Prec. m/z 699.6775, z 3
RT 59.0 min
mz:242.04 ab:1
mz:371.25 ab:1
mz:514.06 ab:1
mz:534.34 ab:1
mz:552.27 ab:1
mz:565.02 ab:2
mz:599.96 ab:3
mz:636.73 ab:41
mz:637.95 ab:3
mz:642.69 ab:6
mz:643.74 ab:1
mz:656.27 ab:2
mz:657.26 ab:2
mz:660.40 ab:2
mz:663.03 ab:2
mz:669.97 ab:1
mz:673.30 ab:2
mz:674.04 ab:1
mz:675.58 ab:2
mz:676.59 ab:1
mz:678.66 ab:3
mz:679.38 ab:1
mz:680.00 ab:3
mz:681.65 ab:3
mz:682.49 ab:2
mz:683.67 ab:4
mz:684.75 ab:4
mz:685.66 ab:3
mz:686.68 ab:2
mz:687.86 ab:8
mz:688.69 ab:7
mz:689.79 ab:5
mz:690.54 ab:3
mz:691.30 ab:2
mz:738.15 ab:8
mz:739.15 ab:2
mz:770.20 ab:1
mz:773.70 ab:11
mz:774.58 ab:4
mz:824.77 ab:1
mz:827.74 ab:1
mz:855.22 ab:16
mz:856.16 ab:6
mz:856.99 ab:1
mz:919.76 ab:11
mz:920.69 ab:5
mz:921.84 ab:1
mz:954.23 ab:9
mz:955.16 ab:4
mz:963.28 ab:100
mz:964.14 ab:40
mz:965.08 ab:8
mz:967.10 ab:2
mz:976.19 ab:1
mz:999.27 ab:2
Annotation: y6 = 673.30 | y11++ = 599.96 | y13++ +YL = 738.15 | y14++ +A = 773.70 | y15++ +Y = 855.22 | y16++ +E = 919.76 | y17++ +S = 963.28 | y17-H2O++ = 954.23
Interpretation: TASEYAYLATESHLLNADK 99%
Theoretical neutral mass: 2096.0062 Da | Precursor error: +2.1 ppm | Backbone bonds with an ion: 7 of 18 | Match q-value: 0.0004 | Observed mass: 2096.011 Da | Stretches of unproven order: T1-A2, Y7-L8, A9-H13, L14-K19

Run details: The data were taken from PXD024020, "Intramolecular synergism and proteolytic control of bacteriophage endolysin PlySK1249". Species in the dataset: Streptococcus agalactiae FSL S3-026 and Streptococcus dysgalactiae subsp. equisimilis SK1249. Peptidoglycan digests were filtered (5 kDa) and C18-desalted; gel bands and FASP-digested fractions were trypsin-digested. Nano-LC C18 reversed phase, data-dependent HCD on Q Exactive Plus or Orbitrap Fusion. Cleavage enzyme: trypsin. Fragment masses are of low resolution, good to about 0.5 m/z.